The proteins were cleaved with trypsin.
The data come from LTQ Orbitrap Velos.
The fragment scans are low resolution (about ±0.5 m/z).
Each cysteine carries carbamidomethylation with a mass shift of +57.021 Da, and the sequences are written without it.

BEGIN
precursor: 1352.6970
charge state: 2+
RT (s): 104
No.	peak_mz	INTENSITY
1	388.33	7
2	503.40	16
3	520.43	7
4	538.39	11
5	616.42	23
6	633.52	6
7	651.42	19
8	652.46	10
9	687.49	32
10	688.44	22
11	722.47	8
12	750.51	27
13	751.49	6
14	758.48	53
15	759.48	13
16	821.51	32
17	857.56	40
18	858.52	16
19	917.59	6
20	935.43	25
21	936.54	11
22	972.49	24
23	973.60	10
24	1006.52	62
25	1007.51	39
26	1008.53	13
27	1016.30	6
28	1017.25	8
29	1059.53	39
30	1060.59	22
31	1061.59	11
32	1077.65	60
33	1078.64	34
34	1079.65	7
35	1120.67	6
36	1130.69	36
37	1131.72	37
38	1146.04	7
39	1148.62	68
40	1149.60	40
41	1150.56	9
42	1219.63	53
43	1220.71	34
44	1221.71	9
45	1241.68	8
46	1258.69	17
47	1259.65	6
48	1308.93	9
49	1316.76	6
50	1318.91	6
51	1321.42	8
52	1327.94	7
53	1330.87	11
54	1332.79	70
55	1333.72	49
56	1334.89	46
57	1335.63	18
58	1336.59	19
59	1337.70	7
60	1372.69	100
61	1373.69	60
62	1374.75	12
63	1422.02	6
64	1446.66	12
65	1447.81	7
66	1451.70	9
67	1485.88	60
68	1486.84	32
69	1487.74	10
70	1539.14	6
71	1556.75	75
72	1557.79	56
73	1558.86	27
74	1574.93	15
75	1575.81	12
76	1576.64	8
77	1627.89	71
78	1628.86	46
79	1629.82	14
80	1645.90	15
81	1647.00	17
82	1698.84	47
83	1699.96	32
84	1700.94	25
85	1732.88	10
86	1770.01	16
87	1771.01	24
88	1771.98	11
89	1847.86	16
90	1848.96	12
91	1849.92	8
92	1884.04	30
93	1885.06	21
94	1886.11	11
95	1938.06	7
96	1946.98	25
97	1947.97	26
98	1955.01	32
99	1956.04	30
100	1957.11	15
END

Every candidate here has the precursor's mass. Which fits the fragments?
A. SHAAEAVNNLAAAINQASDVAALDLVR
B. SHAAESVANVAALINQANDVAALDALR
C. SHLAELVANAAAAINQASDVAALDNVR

C
The matched b and y ions number 11 for A, 6 for B and 35 for C.

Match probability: 99%
What each peak is: 388.33 y3; 503.40 y4; 616.42 y5; 687.49 y6; 758.48 y7; 857.56 y8; 972.49 y9; 1059.53 y10; 1130.69 y11; 1258.69 y12; 1372.69 y13; 1485.88 y14; 1556.75 y15; 1627.89 y16; 1698.84 y17; 1770.01 y18; 1884.04 y19; 1955.01 y20; 538.39 b5; 651.42 b6; 750.51 b7; 821.51 b8; 935.43 b9; 1006.52 b10; 1077.65 b11; 1148.62 b12; 1219.63 b13; 1332.79 b14; 1446.66 b15; 1574.93 b16; 1645.90 b17; 1732.88 b18; 1847.86 b19; 1946.98 b20; 1241.68 y12-NH3; 1938.06 y20-NH3; 520.43 b5-H2O; 633.52 b6-H2O; 917.59 b9-H2O; 722.47 a7; 1120.67 a12; 652.46 b6 iso1; 751.49 b7 iso1; 759.48 y7 iso1; 858.52 y8 iso1; 936.54 b9 iso1; 973.60 y9 iso1; 1007.51 b10 iso1; 1078.64 b11 iso1; 1149.60 b12 iso1; 1220.71 b13 iso1; 1259.65 y12 iso1; 1333.72 b14 iso1; 1373.69 y13 iso1; 1447.81 b15 iso1; 1486.84 y14 iso1; 1557.79 y15 iso1; 1575.81 b16 iso1; 1628.86 y16 iso1; 1647.00 b17 iso1; 1699.96 y17 iso1; 1848.96 b19 iso1; 1885.06 y19 iso1; 1947.97 b20 iso1; 1956.04 y20 iso1